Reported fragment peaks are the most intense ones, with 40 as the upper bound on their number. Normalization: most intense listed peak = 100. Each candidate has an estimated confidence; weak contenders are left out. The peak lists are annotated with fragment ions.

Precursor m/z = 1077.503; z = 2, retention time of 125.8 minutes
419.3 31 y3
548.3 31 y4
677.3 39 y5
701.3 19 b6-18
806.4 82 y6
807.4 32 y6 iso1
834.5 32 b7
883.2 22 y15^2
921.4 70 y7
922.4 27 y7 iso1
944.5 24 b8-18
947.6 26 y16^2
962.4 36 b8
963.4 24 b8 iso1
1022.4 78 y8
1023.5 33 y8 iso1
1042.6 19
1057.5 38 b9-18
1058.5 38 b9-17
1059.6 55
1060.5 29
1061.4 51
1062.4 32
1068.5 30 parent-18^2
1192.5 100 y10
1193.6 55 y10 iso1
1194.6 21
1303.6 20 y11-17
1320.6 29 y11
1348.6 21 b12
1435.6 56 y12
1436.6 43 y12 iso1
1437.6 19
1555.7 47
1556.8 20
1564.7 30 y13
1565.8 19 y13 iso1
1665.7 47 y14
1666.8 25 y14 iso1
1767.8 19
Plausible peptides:
- LFEVTEDQLGTDEEEMIR (99%)
PTMs: none
Elemental formula: C91H144N22O36S
Calculated monoisotopic mass: 2152.9834 Da
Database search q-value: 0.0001

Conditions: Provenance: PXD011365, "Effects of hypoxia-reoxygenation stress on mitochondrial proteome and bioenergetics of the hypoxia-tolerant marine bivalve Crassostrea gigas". Species of origin: Magallana gigas. Proteins were subjected to digestion with trypsin. The fragmentation method was CID. The fragment scans are low resolution (about ±0.5 m/z).